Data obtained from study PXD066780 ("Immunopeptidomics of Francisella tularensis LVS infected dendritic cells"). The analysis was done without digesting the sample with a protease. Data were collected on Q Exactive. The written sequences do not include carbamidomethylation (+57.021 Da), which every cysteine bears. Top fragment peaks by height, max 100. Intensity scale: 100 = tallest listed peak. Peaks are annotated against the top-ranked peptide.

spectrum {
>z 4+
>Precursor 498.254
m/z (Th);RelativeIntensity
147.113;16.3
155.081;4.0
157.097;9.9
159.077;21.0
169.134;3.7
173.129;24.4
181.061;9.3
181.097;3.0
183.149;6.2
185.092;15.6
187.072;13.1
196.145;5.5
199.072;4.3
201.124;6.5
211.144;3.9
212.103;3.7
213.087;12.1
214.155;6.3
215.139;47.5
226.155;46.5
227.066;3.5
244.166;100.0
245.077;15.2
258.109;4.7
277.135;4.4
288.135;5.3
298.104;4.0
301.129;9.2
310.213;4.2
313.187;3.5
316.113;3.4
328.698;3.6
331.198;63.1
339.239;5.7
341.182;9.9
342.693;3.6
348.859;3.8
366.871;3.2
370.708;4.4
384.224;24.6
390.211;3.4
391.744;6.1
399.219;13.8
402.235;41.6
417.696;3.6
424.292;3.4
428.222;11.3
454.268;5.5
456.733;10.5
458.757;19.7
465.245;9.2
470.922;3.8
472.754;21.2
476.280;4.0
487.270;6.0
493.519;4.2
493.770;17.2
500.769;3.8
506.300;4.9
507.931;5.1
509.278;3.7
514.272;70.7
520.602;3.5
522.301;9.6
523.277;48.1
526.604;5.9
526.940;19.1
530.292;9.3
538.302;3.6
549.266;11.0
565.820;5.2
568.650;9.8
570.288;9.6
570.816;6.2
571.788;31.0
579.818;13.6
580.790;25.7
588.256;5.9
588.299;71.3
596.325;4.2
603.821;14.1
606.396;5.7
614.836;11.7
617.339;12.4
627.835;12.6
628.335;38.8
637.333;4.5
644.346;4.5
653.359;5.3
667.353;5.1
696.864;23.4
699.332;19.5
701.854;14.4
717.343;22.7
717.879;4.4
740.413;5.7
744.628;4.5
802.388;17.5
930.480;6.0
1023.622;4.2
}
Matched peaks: y1 = 147.113; y3-H2O++ = 157.097; AS internal = 159.077; a2 = 185.092; DA internal = 187.072; b2 = 213.087; LT internal = 215.139; y2-H2O = 226.155; ED-H2O internal = 227.066; y2 = 244.166; ED internal = 245.077; DAA internal = 258.109; EDA-H2O internal = 298.104; YH internal = 301.129; a3 = 313.187; EDA internal = 316.113; y3 = 331.198; PKL internal = 339.239; b3 = 341.182; y4-H2O = 384.224; y4 = 402.235; b7++ = 428.222; b4 = 454.268; b8++ = 456.733; KLTY internal = 506.300; y6-H2O = 570.288; b10-H2O++ = 571.788; b10++ = 580.790; y6 = 588.299; b11++ = 637.333; y7-H2O = 699.332; b12++ = 701.854; y7 = 717.343; PKLTYH internal = 740.413
Best candidate: DPKLTYHGFTLEDAASPK (very strong)
Modifications: none | Calculated mass: 1988.9844 Da | Intensity explained: 53% | Bond coverage: 12 of 17 | Protein: TGF-beta receptor type-2 (Tgfbr2, Q62312) | Measured neutral mass: 1988.987 Da | Order taken from the database: D1-P2, T5-H7, F9-T10, D13-A14